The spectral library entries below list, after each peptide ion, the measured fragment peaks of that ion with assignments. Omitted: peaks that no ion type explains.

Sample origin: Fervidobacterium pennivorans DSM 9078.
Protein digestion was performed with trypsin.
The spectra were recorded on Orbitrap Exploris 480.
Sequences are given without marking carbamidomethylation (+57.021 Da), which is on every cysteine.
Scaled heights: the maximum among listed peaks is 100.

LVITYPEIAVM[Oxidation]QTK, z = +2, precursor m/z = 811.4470
129.102	4	y1-H2O
136.076	21	Imm-Y
147.113	4	y1
185.165	50	a2
187.145	5	internal IT-CO
197.129	9	internal IT-H2O
199.109	3	internal PE-CO
213.160	78	b2
215.139	17	internal IT
227.103	13	internal PE
237.123	8	internal TY-CO
247.107	3	internal TY-H2O
265.117	5	internal TY
296.197	12	internal VIT-H2O
314.208	5	internal VIT
326.245	15	b3
340.186	8	internal PEI
359.195	3	y3-NH3
360.192	25	internal ITY-H2O
376.221	6	y3
378.203	12	internal ITY
409.280	27	b4-H2O
411.224	6	internal PEIA
427.294	14	b4
459.258	26	y4-CH4SO
477.270	5	internal VITY
510.290	6	internal PEIAV
516.772	16	y9++
523.257	16	y4
558.323	6	y5-CH4SO
572.343	4	b5-H2O
598.308	4	y10++
622.321	11	y5
629.361	6	y6-CH4SO
657.324	4	internal PEIAVM[Oxidation]
693.360	17	y6
806.445	9	y7
871.487	3	y8-CH4SO
935.487	9	y8
968.539	65	y9-CH4SO
1014.539	3	y9-H2O
1015.510	3	y9-NH3
1032.539	100	y9
1131.604	11	y10-CH4SO
1195.603	13	y10
1232.654	12	y11-CH4SO
1296.651	17	y11
1409.727	6	y12
Estimated confidence: 99%